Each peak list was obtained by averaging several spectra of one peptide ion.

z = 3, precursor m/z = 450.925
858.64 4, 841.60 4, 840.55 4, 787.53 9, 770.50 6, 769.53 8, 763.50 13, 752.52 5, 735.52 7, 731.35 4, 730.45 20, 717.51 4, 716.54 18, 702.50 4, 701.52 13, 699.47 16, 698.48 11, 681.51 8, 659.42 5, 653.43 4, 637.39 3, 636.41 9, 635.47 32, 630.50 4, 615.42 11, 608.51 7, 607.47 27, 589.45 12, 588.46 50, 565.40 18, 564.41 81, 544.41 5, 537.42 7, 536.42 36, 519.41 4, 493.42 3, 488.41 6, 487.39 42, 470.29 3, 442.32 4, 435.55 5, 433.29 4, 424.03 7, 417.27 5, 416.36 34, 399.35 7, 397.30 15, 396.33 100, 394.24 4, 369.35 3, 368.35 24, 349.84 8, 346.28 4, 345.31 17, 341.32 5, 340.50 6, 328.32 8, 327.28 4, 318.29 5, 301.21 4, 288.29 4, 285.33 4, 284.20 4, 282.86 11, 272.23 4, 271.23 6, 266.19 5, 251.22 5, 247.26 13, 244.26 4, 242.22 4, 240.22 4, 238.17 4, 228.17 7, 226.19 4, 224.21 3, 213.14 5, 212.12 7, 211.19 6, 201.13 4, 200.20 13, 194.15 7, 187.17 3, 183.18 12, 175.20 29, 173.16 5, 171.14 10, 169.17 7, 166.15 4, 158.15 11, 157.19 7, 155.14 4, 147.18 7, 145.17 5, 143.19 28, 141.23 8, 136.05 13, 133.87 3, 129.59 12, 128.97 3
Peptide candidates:
  RAPAPAAQTAAGLR	confident, 99%
PTMs: none | Theoretical neutral mass: 1349.7528 Da | Intensity explained: 62% | Order taken from the database: R1-A2, P3-A4
Labelled peaks: {"175.20": "y1", "288.29": "y2", "345.31": "y3", "416.36": "y4", "487.39": "y5", "588.46": "y6", "716.54": "y7", "787.53": "y8", "858.64": "y9", "228.17": "b2", "396.33": "b4", "493.42": "b5", "247.26": "b5^2", "564.41": "b6", "282.86": "b6^2", "635.47": "b7", "318.29": "b7^2", "763.50": "b8", "158.15": "y1-NH3", "328.32": "y3-NH3", "698.48": "y7-H2O", "699.47": "y7-NH3", "349.84": "y7-H2O^2", "769.53": "y8-H2O", "211.19": "b2-NH3", "200.20": "a2", "368.35": "a4", "536.42": "a6", "397.30": "b4+i", "417.27": "y4+i", "488.41": "y5+i", "565.40": "b6+i", "589.45": "y6+i", "636.41": "b7+i", "717.51": "y7+i"}

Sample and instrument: Sampled organism(s): Zea mays. The fragments were produced by HCD. Fragment tolerance: 0.5 m/z.